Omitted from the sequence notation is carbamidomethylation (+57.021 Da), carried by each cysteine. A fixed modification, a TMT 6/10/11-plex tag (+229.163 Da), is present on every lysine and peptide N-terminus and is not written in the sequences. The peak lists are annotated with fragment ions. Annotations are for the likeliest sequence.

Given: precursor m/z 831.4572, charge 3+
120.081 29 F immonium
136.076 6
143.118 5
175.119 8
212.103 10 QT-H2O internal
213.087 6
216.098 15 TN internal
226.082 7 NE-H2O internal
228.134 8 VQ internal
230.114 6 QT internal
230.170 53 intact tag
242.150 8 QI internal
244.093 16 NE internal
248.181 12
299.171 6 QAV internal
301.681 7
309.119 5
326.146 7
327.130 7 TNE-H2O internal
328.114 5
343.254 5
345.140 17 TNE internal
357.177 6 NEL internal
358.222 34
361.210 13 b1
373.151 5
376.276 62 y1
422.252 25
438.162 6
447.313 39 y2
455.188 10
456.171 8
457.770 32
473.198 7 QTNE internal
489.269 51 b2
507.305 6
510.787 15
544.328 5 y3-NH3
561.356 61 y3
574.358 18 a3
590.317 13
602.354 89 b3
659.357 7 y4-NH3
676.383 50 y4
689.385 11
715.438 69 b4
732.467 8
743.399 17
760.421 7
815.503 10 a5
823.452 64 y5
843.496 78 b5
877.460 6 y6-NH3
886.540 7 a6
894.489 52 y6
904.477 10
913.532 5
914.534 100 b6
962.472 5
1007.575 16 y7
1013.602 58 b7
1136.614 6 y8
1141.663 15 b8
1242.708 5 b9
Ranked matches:
- MQILQAVQTNELAFDNAK 99%
Modifications: only the fixed ones | Formula: C104[13C]8H184N26[15N]2O33S | Calculated mass: 2491.3510 Da | Precursor error: -0.5 ppm | Cleavages seen: 17 of 17 | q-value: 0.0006 | Observed mass: 2491.350 Da

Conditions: The sample comes from Homo sapiens. The proteins were cleaved with trypsin. Spectra were acquired by HCD fragmentation; the instrument was Q Exactive.